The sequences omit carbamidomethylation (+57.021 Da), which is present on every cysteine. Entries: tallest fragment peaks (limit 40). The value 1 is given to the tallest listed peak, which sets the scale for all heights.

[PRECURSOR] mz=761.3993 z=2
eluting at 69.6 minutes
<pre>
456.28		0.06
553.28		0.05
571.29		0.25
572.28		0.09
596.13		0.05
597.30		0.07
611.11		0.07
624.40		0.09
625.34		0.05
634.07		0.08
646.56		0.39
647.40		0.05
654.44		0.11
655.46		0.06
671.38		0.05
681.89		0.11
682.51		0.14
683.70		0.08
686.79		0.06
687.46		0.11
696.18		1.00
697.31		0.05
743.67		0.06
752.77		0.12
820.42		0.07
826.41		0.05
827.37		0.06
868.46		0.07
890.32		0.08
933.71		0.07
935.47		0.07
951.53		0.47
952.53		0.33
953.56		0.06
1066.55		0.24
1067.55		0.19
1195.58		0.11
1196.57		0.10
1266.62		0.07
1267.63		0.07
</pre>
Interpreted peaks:
597.30,y6
654.44,y7 +G
951.53,y10 +PVT
1066.55,y11 +D
1195.58,y12 +E
1266.62,y13 +A
634.07,y13++
456.28,b5
571.29,b6 +D
868.46,b9 +PVT
646.56,b14++
696.18,b15++ +V
553.28,b6-H2O
572.28,b6 M+1
655.46,y7 M+1
952.53,y10 M+1
1067.55,y11 M+1
1196.57,y12 M+1
Proposed peptide: VGVAEDPVTGSAHAVL
Confidence: very high
Mods: none | Chemical formula: C66H108N18O23 | Calculated mass: 1520.7835 Da | Explained intensity: 70% | Bond coverage: 8 of 15 | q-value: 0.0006 | From protein: Phenazine biosynthesis-like domain-containing protein (PBLD, P30039) | Observed mass: 1520.784 Da | Residues whose order the peaks leave open: V1-V3, P7-T9, S11-A14

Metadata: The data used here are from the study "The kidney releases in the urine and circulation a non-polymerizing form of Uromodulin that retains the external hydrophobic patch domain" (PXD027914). The sample analysed here came from Homo sapiens. The proteins underwent chymotrypsin digestion. Method used for fragmentation: CID. The fragment scans are low resolution (about ±0.5 m/z).